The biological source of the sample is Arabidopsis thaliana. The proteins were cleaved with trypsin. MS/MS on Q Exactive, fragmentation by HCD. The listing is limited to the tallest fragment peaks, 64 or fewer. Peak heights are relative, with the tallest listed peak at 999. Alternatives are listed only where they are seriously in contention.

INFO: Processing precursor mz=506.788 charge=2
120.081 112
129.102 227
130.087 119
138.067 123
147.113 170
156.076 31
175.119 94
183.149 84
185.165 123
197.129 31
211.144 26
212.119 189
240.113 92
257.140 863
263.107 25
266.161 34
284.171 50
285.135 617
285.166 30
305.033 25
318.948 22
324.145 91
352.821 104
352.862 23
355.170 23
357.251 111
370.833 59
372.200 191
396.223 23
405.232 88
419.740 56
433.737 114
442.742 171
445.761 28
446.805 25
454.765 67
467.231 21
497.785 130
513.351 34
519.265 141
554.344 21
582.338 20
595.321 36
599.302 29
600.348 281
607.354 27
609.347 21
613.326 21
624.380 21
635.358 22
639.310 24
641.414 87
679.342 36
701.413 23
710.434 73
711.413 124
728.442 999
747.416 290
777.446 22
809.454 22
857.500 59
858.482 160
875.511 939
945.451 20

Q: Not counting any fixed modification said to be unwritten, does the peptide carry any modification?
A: Nope.

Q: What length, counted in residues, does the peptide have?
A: The peptide is 8 residues long.

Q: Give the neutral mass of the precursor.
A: 1011.561 Da, obtained as 2 × (m/z − 1.00728).

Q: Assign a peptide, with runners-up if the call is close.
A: HFSQRPIK
Assignment confidence: firm

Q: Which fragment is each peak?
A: Imm-F = 120.081 | y_1-H2O+ = 129.102 | y_1-NH3+ = 130.087 | y_1+ = 147.113 | int PI-CO = 183.149 | int PI = 211.144 | a_2+ = 257.140 | b_2+ = 285.135 | int QR = 285.166 | y_3+ = 357.251 | int SQR = 372.200 | b_7++ = 433.737 | precursor-H2O++ = 497.785 | y_4+ = 513.351 | int FSQR = 519.265 | y_5-NH3+ = 624.380 | y_5+ = 641.414 | y_6-H2O+ = 710.434 | y_6-NH3+ = 711.413 | y_6+ = 728.442 | y_7-H2O+ = 857.500 | y_7-NH3+ = 858.482 | y_7+ = 875.511